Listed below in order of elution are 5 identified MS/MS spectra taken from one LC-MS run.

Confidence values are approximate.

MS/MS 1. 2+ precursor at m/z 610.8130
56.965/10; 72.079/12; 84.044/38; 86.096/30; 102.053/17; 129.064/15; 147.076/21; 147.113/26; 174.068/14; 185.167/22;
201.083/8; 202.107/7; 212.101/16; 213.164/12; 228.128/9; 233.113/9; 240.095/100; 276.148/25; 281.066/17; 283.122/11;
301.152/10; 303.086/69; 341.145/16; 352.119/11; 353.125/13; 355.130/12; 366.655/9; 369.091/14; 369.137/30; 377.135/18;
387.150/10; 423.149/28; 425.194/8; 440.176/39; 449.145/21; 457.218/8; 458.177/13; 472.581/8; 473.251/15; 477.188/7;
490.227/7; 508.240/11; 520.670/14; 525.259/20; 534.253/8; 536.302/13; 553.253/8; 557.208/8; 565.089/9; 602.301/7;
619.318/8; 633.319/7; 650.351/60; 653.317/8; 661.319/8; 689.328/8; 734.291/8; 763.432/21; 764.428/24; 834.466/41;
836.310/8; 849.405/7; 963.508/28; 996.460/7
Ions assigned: 84.04 (imm E-H2O), 86.10 (imm L/I), 102.05 (a1), 147.11 (y1), 240.10 (b2-H2O), 369.14 (b3-H2O), 387.15 (b3), 440.18 (b4-H2O), 473.25 (y8-H2O²⁺), 536.30 (y4), 553.25 (b5-H2O), 602.30 (precursor-NH3²⁺), 633.32 (y5-NH3), 650.35 (y5), 763.43 (y6), 834.47 (y7), 963.51 (y8)
Likeliest peptide: EQEAINFLEK
Certainty: high, 99%
Other contenders: -
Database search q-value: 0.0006

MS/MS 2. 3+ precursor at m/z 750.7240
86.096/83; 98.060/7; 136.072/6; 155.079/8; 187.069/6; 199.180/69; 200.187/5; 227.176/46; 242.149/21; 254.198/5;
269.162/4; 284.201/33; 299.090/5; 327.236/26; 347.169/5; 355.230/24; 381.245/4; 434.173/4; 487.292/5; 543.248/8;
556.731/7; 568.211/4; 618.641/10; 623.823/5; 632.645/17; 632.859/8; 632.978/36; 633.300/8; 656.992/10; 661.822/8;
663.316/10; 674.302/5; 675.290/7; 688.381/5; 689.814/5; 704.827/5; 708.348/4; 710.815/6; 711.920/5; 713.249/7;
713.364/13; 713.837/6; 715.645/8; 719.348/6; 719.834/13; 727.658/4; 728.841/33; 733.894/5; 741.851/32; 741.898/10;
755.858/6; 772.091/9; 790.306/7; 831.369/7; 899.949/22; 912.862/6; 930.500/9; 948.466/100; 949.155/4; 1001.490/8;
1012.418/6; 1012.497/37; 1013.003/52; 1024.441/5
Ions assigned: 86.10 (imm L/I), 199.18 (a2), 227.18 (b2), 242.15 (int QL), 284.20 (b3), 355.23 (b4), 663.32 (y12²⁺), 899.95 (y17²⁺), 930.50 (y9), 948.47 (y18²⁺), 1012.50 (y20²⁺), 1013.00 (y20²⁺+i)
Likeliest peptide: LIGAPPGYVGHEEGGQLTEAVR
Certainty: fairly high, 90%
Other contenders: -
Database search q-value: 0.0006

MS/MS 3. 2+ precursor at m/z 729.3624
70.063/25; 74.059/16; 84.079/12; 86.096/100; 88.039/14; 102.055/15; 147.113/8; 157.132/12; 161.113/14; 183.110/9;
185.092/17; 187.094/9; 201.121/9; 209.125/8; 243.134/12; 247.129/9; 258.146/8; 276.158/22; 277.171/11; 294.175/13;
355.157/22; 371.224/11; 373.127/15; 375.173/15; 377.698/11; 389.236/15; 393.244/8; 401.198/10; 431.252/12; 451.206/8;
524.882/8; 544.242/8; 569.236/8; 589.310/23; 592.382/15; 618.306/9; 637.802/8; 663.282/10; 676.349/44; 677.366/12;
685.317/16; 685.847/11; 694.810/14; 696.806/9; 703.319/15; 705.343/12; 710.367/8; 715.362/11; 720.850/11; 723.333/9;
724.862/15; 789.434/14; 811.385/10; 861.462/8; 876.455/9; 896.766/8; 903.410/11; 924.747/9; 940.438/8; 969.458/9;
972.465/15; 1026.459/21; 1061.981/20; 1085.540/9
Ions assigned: 70.06 (imm P), 74.06 (imm T), 84.08 (imm K-NH3), 86.10 (imm L/I), 88.04 (imm D), 102.06 (imm E), 147.11 (y1), 185.09 (b2), 258.15 (a3), 294.18 (y2), 355.16 (b4-H2O), 393.24 (y3), 685.85 (y12²⁺), 710.37 (y6), 720.85 (precursor-NH3²⁺), 972.47 (y8), 1085.54 (y9)
Likeliest peptide: SPTSLDFETSVFK
Certainty: high, 99%
Other contenders: -
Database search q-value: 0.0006

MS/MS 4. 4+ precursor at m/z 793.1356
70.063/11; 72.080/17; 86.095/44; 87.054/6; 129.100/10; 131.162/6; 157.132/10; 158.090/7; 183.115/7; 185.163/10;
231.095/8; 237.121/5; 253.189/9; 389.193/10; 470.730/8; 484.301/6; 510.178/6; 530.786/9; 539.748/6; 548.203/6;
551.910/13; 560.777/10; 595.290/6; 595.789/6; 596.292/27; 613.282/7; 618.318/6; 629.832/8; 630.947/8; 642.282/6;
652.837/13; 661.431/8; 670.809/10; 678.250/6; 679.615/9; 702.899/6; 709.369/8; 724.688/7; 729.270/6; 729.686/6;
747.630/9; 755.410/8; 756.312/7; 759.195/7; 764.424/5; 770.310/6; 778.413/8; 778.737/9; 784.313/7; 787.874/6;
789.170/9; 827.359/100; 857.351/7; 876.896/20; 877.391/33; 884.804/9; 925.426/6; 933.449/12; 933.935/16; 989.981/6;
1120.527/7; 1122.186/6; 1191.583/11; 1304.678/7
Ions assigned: 70.06 (imm P), 72.08 (imm V), 86.10 (imm L/I), 157.13 (a2), 158.09 (y1-NH3), 389.19 (b8-H2O²⁺), 551.91 (y14³⁺), 560.78 (b11²⁺), 596.29 (b12²⁺), 613.28 (y10²⁺), 652.84 (b13²⁺), 670.81 (y11²⁺), 709.37 (b14²⁺), 770.31 (y13-NH3²⁺), 827.36 (y14²⁺), 876.90 (y15²⁺), 877.39 (y15²⁺+i), 925.43 (y8), 933.45 (y16²⁺), 989.98 (y17²⁺), 1120.53 (b11), 1191.58 (b12), 1304.68 (b13)
Likeliest peptide: ALMASHSPPLDALIVPSEDYHQSEYVSGR
Certainty: fairly high, 90%
Other contenders: -
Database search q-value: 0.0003

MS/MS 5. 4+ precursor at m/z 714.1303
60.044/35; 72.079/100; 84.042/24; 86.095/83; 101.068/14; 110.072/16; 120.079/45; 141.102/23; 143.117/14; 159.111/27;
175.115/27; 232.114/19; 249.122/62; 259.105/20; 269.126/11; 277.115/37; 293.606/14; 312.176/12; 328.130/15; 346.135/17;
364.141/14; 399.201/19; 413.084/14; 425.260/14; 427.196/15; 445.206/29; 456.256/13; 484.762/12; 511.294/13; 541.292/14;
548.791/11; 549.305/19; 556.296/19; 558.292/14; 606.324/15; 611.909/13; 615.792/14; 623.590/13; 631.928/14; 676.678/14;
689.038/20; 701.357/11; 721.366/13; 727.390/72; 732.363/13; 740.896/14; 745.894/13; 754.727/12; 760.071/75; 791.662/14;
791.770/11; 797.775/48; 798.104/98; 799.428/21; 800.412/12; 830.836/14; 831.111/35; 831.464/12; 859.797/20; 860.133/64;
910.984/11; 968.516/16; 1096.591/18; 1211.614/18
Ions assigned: 60.04 (imm S), 72.08 (imm V), 86.10 (imm L/I), 110.07 (imm H), 120.08 (imm F), 249.12 (a2), 259.11 (b2-H2O), 277.12 (b2), 312.18 (y2), 346.14 (b3-H2O), 425.26 (y3), 445.21 (b4-H2O), 456.26 (y7²⁺), 511.29 (y8-H2O²⁺), 548.79 (y9²⁺), 556.30 (y4), 558.29 (b5-H2O), 606.32 (y10²⁺), 760.07 (y21³⁺), 797.78 (y22³⁺), 798.10 (y22³⁺+i), 799.43 (y14²⁺), 859.80 (y24³⁺), 1096.59 (y9), 1211.61 (y10)
Likeliest peptide: EFSVLVDRPVGGSSIVDGQIELMLHR
Certainty: fairly high, 90%
Other contenders: -
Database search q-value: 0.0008

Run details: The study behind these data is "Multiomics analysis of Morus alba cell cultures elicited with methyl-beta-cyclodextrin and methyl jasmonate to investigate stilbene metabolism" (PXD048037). Material from Morus alba was analysed. The peptides come from proteins digested with trypsin. Peptides were fragmented with CID and the spectra were recorded on 6550 iFunnel Q-TOF LC/MS.